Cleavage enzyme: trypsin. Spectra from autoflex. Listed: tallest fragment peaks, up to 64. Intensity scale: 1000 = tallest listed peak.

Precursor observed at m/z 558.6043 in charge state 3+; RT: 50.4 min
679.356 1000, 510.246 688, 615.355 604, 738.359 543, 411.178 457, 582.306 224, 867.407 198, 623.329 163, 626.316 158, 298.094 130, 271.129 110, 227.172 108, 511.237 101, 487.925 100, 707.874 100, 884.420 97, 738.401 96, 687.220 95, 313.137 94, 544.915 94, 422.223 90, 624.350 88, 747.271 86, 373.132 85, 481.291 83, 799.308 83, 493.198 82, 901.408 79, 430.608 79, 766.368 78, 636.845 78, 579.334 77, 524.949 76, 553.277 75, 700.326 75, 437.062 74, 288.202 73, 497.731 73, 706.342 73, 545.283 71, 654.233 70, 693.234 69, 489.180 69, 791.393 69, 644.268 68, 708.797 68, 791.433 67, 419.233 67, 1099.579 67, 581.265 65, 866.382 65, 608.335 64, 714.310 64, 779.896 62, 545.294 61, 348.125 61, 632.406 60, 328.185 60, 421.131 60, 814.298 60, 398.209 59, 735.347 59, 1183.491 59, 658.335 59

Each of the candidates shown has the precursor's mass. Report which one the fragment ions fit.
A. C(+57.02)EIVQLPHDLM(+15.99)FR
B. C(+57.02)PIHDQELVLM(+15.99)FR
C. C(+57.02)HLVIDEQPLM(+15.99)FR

Selected: C, C(+57.02)HLVIDEQPLM(+15.99)FR. Compare the matched b and y ions: 1 for A, 1 for B and 8 for C.

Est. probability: 99%
Interpreted peaks:
582.306 y4
679.356 y5
298.094 b2
411.178 b3
510.246 b4
623.329 b5
738.359 b6
867.407 b7
615.355 y5-CH4SO
328.185 internal-VID
373.132 internal-DEQ